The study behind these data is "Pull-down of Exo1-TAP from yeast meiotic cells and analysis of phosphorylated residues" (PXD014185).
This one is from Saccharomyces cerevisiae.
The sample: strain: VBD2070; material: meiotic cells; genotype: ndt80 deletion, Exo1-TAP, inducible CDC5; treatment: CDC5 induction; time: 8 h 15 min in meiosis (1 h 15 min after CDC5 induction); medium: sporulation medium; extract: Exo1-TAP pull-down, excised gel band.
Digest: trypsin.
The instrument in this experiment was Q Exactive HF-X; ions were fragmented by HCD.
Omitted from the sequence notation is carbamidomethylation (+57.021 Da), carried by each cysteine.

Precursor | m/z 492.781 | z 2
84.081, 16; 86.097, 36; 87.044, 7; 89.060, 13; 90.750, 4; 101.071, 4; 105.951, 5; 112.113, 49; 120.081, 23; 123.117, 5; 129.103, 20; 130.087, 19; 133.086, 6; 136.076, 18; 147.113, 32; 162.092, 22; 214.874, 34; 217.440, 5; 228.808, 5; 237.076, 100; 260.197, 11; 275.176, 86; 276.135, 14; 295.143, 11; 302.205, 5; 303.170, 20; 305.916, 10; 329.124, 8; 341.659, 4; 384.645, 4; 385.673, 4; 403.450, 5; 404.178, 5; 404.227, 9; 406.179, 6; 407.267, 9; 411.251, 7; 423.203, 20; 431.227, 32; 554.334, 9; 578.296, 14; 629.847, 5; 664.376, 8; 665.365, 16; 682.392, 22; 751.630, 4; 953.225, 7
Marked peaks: 147.113 = y1, 260.197 = y2, 407.267 = y3, 554.334 = y4, 682.392 = y5, 303.170 = b2, 431.227 = b3, 578.296 = b4, 129.103 = y1-H2O, 130.087 = y1-NH3, 665.365 = y5-NH3, 162.092 = a1, 275.176 = a2, 276.135 = int(QF), 295.143 = int(FF), 423.203 = int(QFF), 84.081 = Imm-K-NH3, 86.097 = Imm-L/I, 101.071 = Imm-Q, 120.081 = Imm-F, 136.076 = Imm-Y
Putative peptide: [Delta:H(2)C(2)]-YLQFFIK 85%; else another sequence or form 15%
Modified residues: an acetaldehyde adduct on the N-terminus
Calculated monoisotopic mass: 983.5480 Da
Order taken from the database: Y1-L2